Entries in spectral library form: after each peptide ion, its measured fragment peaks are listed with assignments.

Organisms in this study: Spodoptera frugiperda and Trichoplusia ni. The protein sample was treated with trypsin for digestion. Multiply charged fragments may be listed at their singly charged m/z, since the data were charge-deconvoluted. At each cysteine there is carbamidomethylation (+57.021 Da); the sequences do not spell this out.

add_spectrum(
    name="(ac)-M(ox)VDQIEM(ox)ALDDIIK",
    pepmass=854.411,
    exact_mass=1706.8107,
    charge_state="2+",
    peakList=[(120.08, 6), (129.10, 7, "y1-18"), (130.09, 7, "y1-17"), (133.06, 2), (147.11, 13, "y1"), (148.04, 2), (161.13, 2), (162.06, 5, "a1"), (183.15, 3), (187.11, 3, "int. VD-28"), (190.05, 100, "b1"), (192.05, 2), (197.13, 5), (211.14, 2), (214.15, 3), (215.10, 9, "int. VD"), (225.12, 2, "b2-64"), (232.13, 6), (243.13, 3, "int. IE"), (244.09, 11, "int. DQ"), (260.20, 11, "y2"), (261.13, 2, "a2"), (277.09, 2, "int. EM(ox)"), (289.12, 13, "b2"), (312.16, 2), (325.15, 2), (330.11, 3, "int. EM(ox)A-18"), (340.15, 4, "b3-64"), (343.16, 25, "int. VDQ"), (344.15, 6, "int. LDD"), (348.12, 2, "int. EM(ox)A"), (357.17, 3, "int. DQI"), (373.28, 4, "y3"), (390.17, 2, "int. IEM(ox)"), (393.21, 2), (404.15, 8, "b3"), (411.22, 2), (415.18, 4, "int. ALDD"), (421.17, 4), (443.20, 2), (457.23, 2, "int. LDDI"), (468.21, 2, "b4-64"), (488.31, 11, "y4"), (532.21, 7, "b4"), (562.22, 2), (603.33, 10, "y5"), (627.27, 3), (645.29, 7, "b5"), (673.25, 2), (691.26, 2), (716.42, 6, "y6"), (740.35, 3), (787.46, 9, "y7"), (804.34, 2), (870.49, 6, "y8-64"), (934.49, 7, "y8"), (981.51, 3), (999.54, 17, "y9-64"), (1045.52, 3, "y9-18"), (1063.54, 11, "y9"), (1112.62, 7, "y10-64"), (1176.62, 4, "y10"), (1223.66, 2), (1355.71, 4, "y12-64")]
)
Chance of being right: 99%

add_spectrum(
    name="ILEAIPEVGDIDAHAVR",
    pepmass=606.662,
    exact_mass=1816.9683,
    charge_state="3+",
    peakList=[(110.07, 8, "immonium H"), (120.08, 63), (129.10, 19), (130.09, 8), (133.04, 22), (136.08, 13), (147.11, 12), (157.13, 6), (171.11, 7), (171.15, 9), (175.12, 16, "y1"), (196.14, 5), (197.13, 14), (199.11, 21), (199.14, 9), (199.18, 29, "a2"), (201.09, 10), (201.12, 7), (213.09, 7), (214.15, 7), (215.14, 9), (217.13, 6), (218.15, 5), (227.10, 33), (227.18, 21, "b2"), (229.15, 5), (231.10, 15), (235.14, 6), (239.11, 6), (241.08, 10), (243.13, 12), (244.13, 6), (259.09, 27), (261.16, 8), (263.14, 100), (279.13, 9), (280.14, 18), (308.20, 5), (314.17, 15, "int. LEA"), (326.17, 9, "int. PEV"), (356.22, 9, "b3"), (423.17, 8), (427.26, 9, "b4"), (437.24, 22), (522.33, 6, "b5-18"), (536.32, 8), (550.33, 14), (553.32, 15, "y5"), (619.35, 10), (668.35, 9, "y6"), (675.35, 12), (682.37, 5), (708.40, 20), (710.35, 15), (715.32, 6), (781.43, 12, "y7"), (788.43, 13), (805.46, 75), (948.46, 10), (952.52, 6), (953.48, 29, "y9"), (1052.55, 21, "y10"), (1181.59, 5, "y11"), (1278.64, 27, "y12")]
)
Chance of being right: 99%

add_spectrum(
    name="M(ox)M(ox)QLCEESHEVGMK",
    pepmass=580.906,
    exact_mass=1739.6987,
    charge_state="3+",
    peakList=[(110.07, 100, "immonium H"), (120.08, 21), (127.09, 20), (129.10, 65, "y1-18"), (130.09, 53, "y1-17"), (133.04, 23, "immonium C(cam)"), (136.08, 62), (139.05, 16), (147.11, 64, "y1"), (150.06, 19), (167.08, 21), (175.12, 61), (181.06, 15), (182.13, 13), (193.10, 23), (197.10, 15), (197.13, 12), (198.09, 19), (203.08, 29), (210.12, 31), (214.05, 24), (221.09, 12), (225.10, 29), (226.08, 18), (227.10, 19), (231.08, 17, "b2-64"), (238.12, 51), (243.11, 14), (250.08, 26), (278.15, 12, "y2"), (290.08, 12), (295.08, 24, "b2"), (301.13, 13), (309.16, 44), (335.18, 28, "y3"), (359.14, 13, "b3-64"), (434.24, 24, "y4"), (438.20, 42), (522.31, 29), (563.29, 22, "y5"), (585.34, 22), (595.27, 18), (609.35, 54), (642.36, 83), (652.34, 17), (694.34, 16), (700.35, 31, "y6"), (722.43, 43), (779.42, 83), (787.38, 41, "y7"), (847.37, 17), (851.47, 36), (856.44, 48), (907.44, 12), (916.42, 18, "y8"), (920.43, 44), (922.51, 37), (1045.46, 17, "y9"), (1062.57, 19), (1142.60, 34), (1159.63, 58), (1205.49, 40, "y10"), (1318.57, 24, "y11"), (1429.61, 23, "y12-17")]
)
Chance of being right: 99%